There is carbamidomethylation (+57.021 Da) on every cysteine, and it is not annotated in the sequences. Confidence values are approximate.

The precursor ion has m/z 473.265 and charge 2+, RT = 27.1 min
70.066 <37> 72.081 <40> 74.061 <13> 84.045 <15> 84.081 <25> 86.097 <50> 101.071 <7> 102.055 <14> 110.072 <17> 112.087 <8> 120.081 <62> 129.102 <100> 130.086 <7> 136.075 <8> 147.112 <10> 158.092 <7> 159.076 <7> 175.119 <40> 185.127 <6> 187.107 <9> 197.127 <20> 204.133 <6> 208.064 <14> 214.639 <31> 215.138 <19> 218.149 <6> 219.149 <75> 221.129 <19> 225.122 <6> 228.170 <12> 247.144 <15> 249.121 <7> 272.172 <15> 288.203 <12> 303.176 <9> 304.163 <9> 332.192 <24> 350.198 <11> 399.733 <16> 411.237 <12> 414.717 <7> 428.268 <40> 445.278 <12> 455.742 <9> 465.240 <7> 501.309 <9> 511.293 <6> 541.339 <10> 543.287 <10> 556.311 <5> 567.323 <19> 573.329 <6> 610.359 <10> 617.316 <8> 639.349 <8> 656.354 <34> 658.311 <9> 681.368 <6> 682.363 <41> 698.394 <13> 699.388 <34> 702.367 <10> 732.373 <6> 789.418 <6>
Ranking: {"FVGVDRPR": 0.99}
Calculated monoisotopic mass: 944.5192 Da; Intensity explained: 42%; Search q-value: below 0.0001; Protein's organism: Amycolatopsis mediterranei; Neutral mass: 944.515 Da; Residues whose order the peaks leave open: V4-D5
What each peak is: 175.12 = y1; 272.17 = y2; 428.27 = y3; 699.39 = y6; 350.20 = y6++; 399.73 = y7++; 247.14 = b2; 304.16 = b3; 158.09 = y1-NH3; 682.36 = y6-NH3; 656.35 = b6-H2O; 219.15 = a2; 70.07 = immonium P; 72.08 = immonium V; 112.09 = immonium R-NH3; 120.08 = immonium F

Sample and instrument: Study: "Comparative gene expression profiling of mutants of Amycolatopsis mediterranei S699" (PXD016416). The biological source of the sample is Amycolatopsis mediterranei S699. Experimental condition: material: cells. Peptides were generated by digestion with trypsin. Instrument used: Q Exactive.